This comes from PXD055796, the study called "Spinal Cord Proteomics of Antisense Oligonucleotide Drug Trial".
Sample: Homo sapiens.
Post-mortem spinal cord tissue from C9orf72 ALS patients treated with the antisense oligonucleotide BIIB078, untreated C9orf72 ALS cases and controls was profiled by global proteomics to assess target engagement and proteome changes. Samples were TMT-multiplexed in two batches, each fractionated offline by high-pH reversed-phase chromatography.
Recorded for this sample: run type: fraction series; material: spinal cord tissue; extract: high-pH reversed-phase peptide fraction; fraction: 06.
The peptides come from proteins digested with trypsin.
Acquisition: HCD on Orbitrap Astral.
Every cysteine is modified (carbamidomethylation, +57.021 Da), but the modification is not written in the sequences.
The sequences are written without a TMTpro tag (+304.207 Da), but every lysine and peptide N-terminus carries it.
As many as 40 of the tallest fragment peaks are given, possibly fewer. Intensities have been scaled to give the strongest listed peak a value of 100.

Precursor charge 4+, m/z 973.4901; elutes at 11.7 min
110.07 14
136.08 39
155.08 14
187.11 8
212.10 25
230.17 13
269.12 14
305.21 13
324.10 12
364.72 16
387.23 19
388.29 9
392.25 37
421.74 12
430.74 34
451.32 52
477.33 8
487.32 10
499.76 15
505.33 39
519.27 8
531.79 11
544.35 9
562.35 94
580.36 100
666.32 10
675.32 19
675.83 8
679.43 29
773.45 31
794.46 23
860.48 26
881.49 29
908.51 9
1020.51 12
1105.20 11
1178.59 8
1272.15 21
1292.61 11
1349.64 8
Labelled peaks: immonium H (110.07), immonium Y (136.08), int(GP) (155.08), int(PN) (212.10), int(GPN) (269.12), tag ion (305.21), int(YC) (324.10), b1+ (392.25), y1+ (451.32), a2+ (477.33), b2-H2O+ (487.32), b2+ (505.33), b3+ (562.35), y2+ (580.36), y8-H2O++ (675.32), y3+ (679.43), b5+ (773.45), y4+ (794.46), b6+ (860.48), y5+ (881.49), b7+ (1020.51), b10+ (1292.61), b11+ (1349.64)
Best candidate: SLGPNSCSANGPGLYLIHGPNLYCYSDVEK
ID confidence: 0.90
Not ruled out: none
Chemical formula: C159[13C]14H266N40[15N]4O53S2 | Error: +1.2 ppm | Share of listed intensity explained: 75% | Bonds covered: 13 of 29 | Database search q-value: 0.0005 | From protein: Hemopexin (HPX, P02790) | Species: Homo sapiens